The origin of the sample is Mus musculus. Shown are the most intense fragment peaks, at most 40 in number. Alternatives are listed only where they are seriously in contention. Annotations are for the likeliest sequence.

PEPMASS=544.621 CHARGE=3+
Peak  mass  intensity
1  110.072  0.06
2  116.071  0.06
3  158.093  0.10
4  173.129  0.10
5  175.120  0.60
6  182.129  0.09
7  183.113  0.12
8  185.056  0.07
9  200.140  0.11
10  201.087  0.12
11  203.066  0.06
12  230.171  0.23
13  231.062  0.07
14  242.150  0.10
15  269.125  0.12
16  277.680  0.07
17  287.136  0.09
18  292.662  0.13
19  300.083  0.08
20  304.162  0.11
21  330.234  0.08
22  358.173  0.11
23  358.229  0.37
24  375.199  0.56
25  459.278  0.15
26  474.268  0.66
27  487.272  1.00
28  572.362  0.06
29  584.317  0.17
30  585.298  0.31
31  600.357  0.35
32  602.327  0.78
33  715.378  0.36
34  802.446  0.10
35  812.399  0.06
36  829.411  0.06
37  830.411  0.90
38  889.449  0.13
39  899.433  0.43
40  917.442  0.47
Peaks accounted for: 487.272 is b(2), 830.411 is b(5), 602.327 is y(5), 474.268 is y(4), 175.120 is y(1), 375.199 is y(3), 917.442 is b(6), 899.433 is b(6)-18, 358.229 is b(1), 715.378 is b(4), 600.357 is b(3), 585.298 is y(5)-17, 230.171 is tag ion, 584.317 is y(5)-18, 459.278 is a(2), 292.662 is y(5)-18^2, 889.449 is a(6), 201.087 is internal-AE, 304.162 is y(2), 358.173 is y(3)-17, 158.093 is y(1)-17, 802.446 is y(7), 242.150 is internal-LQ, 287.136 is y(2)-17, 330.234 is a(1), 231.062 is internal-N(+0.98)D, 185.056 is internal-DS-18, 572.362 is a(3), 203.066 is internal-DS, 812.399 is b(5)-18
Top candidate: (+229.16)-QELN(+0.98)DSLQVAER
Conf.: firm
Modified residues: a TMT 6/10/11-plex tag on the N-terminus and deamidation on N4 | Molecular formula: C65[13C]4H115N18[15N]O26 | Intensity explained: 91% | Bonds covered: 11 of 11 | Observed mass: 1630.841 Da | Residues whose order the peaks leave open: none